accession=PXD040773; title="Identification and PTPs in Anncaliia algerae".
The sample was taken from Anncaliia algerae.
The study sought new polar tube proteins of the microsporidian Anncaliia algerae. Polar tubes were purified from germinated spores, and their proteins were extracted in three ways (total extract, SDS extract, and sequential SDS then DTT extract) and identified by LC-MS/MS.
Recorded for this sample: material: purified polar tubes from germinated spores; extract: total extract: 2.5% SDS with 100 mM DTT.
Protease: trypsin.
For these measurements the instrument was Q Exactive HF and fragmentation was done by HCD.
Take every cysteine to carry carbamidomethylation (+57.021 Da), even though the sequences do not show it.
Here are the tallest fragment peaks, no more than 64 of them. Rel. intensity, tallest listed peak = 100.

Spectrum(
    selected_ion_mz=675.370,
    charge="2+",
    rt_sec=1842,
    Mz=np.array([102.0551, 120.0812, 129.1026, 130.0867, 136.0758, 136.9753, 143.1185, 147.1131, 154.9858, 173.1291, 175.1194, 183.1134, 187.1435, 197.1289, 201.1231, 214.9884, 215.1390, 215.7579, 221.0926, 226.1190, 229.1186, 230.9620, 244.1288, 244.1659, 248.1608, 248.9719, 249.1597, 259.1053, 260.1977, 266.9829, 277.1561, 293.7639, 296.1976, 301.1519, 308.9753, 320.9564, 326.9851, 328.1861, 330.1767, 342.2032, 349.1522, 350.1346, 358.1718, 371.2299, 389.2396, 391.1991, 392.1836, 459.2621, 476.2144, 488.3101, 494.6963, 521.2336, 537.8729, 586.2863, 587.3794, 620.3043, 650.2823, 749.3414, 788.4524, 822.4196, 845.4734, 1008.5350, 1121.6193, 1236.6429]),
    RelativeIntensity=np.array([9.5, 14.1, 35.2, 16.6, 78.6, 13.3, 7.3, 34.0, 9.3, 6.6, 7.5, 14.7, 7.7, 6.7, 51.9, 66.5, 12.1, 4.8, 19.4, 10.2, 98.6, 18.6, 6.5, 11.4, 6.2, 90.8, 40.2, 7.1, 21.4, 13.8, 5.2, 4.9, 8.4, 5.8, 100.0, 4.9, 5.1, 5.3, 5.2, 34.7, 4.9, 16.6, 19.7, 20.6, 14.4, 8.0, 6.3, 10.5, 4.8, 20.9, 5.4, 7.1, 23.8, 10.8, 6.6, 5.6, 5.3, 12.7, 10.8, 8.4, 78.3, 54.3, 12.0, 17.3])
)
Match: IDLYGSNVVEIK
Match probability: 99%
Other candidates: n/a
Intensity explained: 56% | Backbone bonds with an ion: 10 of 11 | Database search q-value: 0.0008 | Protein's organism: Anncaliia algerae | Observed mass: 1348.725 Da | Stretches of unproven order: S6-N7
Assigned peaks: 147.1131 [y1 +K]; 260.1977 [y2 +I]; 389.2396 [y3 +E]; 488.3101 [y4 +V]; 587.3794 [y5 +V]; 788.4524 [y7 +SN]; 845.4734 [y8 +G]; 1008.5350 [y9 +Y]; 1121.6193 [y10 +L]; 1236.6429 [y11 +D]; 229.1186 [b2 +ID]; 342.2032 [b3 +L]; 129.1026 [y1-H2O]; 130.0867 [y1-NH3]; 371.2299 [y3-H2O]; 201.1231 [a2]; 221.0926 [int YG]; 249.1597 [int LY-CO]; 259.1053 [int GSN]; 277.1561 [int LY]; 301.1519 [int SNV]; 328.1861 [int VVE]; 358.1718 [int GSNV]; 392.1836 [int DLY]; 102.0551 [Imm-E]; 136.0758 [Imm-Y]